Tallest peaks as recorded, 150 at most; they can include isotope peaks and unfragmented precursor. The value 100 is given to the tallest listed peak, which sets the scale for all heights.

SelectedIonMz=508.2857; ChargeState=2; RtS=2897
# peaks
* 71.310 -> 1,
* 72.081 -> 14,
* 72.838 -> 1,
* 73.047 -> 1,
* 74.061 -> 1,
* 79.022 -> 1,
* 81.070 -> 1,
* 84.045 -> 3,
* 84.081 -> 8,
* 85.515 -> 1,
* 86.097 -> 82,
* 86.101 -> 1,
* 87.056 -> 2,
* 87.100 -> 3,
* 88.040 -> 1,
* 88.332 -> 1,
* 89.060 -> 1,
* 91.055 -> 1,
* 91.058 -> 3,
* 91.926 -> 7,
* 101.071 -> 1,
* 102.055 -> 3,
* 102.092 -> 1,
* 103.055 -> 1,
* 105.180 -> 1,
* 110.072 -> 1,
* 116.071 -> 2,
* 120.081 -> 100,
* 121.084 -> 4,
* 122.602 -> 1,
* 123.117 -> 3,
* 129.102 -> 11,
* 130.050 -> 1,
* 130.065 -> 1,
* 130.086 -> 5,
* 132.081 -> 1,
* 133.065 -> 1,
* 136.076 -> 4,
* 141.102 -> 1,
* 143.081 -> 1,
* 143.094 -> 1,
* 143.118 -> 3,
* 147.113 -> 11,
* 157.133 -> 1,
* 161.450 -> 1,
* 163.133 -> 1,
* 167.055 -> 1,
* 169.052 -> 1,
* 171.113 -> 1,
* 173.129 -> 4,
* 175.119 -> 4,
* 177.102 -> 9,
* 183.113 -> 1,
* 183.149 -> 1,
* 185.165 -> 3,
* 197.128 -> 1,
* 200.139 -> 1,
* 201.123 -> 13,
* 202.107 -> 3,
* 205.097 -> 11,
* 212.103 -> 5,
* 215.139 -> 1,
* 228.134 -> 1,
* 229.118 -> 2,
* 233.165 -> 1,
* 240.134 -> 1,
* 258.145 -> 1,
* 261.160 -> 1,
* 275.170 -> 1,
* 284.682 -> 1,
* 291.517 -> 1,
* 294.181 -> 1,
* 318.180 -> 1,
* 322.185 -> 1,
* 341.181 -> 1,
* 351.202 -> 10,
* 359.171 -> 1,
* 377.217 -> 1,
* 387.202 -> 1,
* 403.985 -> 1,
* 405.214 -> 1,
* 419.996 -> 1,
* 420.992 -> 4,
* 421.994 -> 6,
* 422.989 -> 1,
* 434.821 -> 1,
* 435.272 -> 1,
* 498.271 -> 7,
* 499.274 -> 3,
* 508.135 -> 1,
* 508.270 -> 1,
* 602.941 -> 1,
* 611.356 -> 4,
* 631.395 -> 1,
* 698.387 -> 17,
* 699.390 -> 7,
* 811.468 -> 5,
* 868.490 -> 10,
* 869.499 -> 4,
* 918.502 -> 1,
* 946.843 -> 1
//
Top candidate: FGISLFGFK [0.99]
Mods: none
Calculated monoisotopic mass: 1014.5539 Da
Share of listed intensity explained: 76%
Organism: Thermoclostridium stercorarium
Matched peaks:
| m/z | ion |
|---|---|
| 120.081 | F immonium |
| 86.097 | L/I immonium |
| 698.387 | y6 |
| 201.123 | internal-IS |
| 147.113 | y1 |
| 129.102 | y1-H2O |
| 205.097 | b2 |
| 351.202 | y3 |
| 868.490 | y8 |
| 177.102 | a2 |
| 84.081 | K-NH3 immonium |
| 498.271 | y4 |
| 699.390 | y6+i |
| 811.468 | y7 |
| 130.086 | y1-NH3 |
| 611.356 | y5 |
| 121.084 | F immonium+i |
| 869.499 | y8+i |
| 173.129 | internal-IS-CO |
| 499.274 | y4+i |
| 143.118 | internal-GI-CO |
| 87.100 | L/I immonium+i |
| 405.214 | b4 |
| 387.202 | b4-H2O |
| 240.134 | internal-GIS-H2O |
| 258.145 | internal-GIS |
| 294.181 | y2 |
| 318.180 | b3 |
| 171.113 | internal-GI |
| 377.217 | a4 |
| 341.181 | y6-NH3^2 |
| 233.165 | internal-LF-CO |
| 183.113 | internal-IS-H2O |
| 261.160 | internal-LF |

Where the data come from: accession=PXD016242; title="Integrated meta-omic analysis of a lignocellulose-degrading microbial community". The proteins had been digested by trypsin. The instrument in this experiment was Q Exactive; ions were fragmented by HCD.